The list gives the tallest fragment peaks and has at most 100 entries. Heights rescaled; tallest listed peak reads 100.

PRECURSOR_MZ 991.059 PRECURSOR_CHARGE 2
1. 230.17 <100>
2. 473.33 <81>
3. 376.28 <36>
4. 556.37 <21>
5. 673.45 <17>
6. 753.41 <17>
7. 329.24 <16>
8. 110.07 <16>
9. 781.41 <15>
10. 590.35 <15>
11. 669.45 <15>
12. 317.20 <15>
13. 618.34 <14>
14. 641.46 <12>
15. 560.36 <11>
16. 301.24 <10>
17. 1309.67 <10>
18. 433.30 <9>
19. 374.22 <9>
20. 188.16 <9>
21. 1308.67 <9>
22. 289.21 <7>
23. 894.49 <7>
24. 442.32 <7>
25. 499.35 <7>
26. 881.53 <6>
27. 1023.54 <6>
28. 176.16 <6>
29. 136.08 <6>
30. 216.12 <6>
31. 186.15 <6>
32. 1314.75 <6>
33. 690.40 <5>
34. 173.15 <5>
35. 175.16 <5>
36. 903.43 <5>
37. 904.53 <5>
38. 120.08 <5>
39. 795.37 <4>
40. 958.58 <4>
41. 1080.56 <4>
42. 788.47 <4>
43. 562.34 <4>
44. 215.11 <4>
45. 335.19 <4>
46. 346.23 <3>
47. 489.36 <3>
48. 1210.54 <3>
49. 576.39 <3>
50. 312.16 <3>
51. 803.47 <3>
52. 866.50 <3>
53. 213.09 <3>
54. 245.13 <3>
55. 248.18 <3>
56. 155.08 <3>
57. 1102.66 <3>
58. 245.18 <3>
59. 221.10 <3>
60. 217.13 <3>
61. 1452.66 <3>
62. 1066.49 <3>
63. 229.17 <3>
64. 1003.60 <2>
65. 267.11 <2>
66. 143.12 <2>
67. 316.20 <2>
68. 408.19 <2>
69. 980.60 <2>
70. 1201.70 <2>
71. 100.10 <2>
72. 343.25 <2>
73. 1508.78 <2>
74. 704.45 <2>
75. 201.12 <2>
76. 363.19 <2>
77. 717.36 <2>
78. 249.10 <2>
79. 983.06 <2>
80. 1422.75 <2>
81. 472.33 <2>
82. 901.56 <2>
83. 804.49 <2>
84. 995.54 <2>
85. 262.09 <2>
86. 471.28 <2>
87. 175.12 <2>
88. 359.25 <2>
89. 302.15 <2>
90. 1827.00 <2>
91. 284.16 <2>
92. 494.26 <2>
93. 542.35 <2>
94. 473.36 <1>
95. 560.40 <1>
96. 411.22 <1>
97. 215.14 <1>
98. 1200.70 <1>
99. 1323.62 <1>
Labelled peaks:
m/z 230.17: tag ion
m/z 473.33: y2
m/z 376.28: y1
m/z 673.45: y4
m/z 753.41: a5
m/z 781.41: b5
m/z 590.35: a4
m/z 317.20: b1
m/z 618.34: b4
m/z 560.36: y3
m/z 1309.67: b10 iso1
m/z 374.22: b2
m/z 1308.67: b10
m/z 289.21: a1
m/z 894.49: b6
m/z 1023.54: b7
m/z 136.08: imm. Y
m/z 120.08: imm. F
m/z 958.58: y7
m/z 1080.56: b8
m/z 788.47: y5
m/z 346.23: a2
m/z 866.50: a6
m/z 408.19: internal-PFY
m/z 1508.78: b12
m/z 901.56: y6
m/z 995.54: a7
m/z 471.28: b3
m/z 359.25: y1-NH3
m/z 302.15: internal-GPF
m/z 542.35: y3-H2O
m/z 1200.70: y9
Rank 1: (+229.16)-SGPFYLEGLDLSPK(+229.16), near certain
Elemental formula: C87[13C]8H147N17[15N]2O26
Bonds covered: 13 of 13
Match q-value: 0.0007
From protein: Atrial natriuretic peptide receptor 2 (Npr2, Q6VVW5)
Position in protein: 721-734
Taxon: Mus musculus
Precursor neutral mass: 1980.103 Da
Residues whose order the peaks leave open: none

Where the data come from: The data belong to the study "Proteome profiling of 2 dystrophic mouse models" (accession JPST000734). This one is from Mus musculus. Sample details: strain: C57BL/6 background; material: tibialis anterior muscle; health: mixed: healthy and Duchenne muscular dystrophy models; multiplexed genotypes: wild type, mdx, mdx52 (3 mice each); fraction: IEF fraction 41. The enzyme used for digestion was trypsin. Setup: Q Exactive, HCD.